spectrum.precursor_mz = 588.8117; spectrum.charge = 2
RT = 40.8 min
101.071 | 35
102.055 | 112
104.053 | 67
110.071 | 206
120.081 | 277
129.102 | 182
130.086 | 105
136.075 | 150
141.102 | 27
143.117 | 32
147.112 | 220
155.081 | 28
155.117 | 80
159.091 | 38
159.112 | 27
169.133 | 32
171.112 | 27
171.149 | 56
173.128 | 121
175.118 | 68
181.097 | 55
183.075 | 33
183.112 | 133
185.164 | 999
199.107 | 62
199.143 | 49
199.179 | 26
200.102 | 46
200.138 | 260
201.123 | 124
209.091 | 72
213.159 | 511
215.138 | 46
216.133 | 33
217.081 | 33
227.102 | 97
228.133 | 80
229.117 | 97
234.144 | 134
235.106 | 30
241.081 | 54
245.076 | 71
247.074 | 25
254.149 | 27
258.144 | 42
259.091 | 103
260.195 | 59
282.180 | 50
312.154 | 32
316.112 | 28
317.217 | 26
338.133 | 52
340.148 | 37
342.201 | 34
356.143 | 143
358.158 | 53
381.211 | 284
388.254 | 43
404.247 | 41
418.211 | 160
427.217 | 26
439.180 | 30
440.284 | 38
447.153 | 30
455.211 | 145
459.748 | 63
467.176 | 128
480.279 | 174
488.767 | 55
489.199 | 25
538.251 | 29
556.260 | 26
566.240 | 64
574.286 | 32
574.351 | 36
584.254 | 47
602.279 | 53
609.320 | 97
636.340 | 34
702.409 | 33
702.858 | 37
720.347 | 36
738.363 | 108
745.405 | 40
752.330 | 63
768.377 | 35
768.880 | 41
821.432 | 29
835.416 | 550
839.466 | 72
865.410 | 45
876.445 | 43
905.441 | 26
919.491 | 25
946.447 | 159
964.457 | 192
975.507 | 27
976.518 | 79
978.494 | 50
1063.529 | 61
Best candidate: IVEPEEVFSK (0.99)
Precursor mass error: +1.2 ppm; Explained intensity: 61%; Cleavages seen: 9 of 9; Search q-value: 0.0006; Precursor neutral mass: 1175.609 Da
Fragment annotation: [(102.055, "imm(E)"), (120.081, "imm(F)"), (129.102, "y1-H2O"), (130.086, "y1-NH3"), (147.112, "y1"), (185.164, "a2"), (199.107, "int(EP-CO)"), (201.123, "int(VE-CO)"), (209.091, "int(EP-H2O)"), (213.159, "b2"), (216.133, "y2-H2O"), (227.102, "int(EP)"), (229.117, "int(VE)"), (234.144, "y2"), (235.106, "int(FS)"), (241.081, "int(EE-H2O)"), (259.091, "int(EE)"), (338.133, "int(EPE-H2O)"), (340.148, "int(EEV-H2O)"), (342.201, "b3"), (356.143, "int(EPE)"), (358.158, "int(EEV)"), (381.211, "y3"), (418.211, "y7 2+"), (455.211, "int(VEPE)"), (480.279, "y4"), (602.279, "int(PEEVF)"), (609.320, "y5"), (720.347, "y6-H2O"), (738.363, "y6"), (835.416, "y7"), (946.447, "y8-H2O"), (964.457, "y8"), (1063.529, "y9")]
Further peaks fit a co-eluting peptide: NLMDEAIHHQGISGIK, charge 3, m/z 588.30; its peaks: b2 228.133, y2 260.195, y3 317.217, y4 404.247, y6 574.351, y7 702.409, y8 839.466

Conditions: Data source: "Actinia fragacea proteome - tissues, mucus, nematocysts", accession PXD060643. Sample origin: Actinia fragacea. Proteins were cut into peptides with trypsin. Note that the instrument was Q Exactive HF.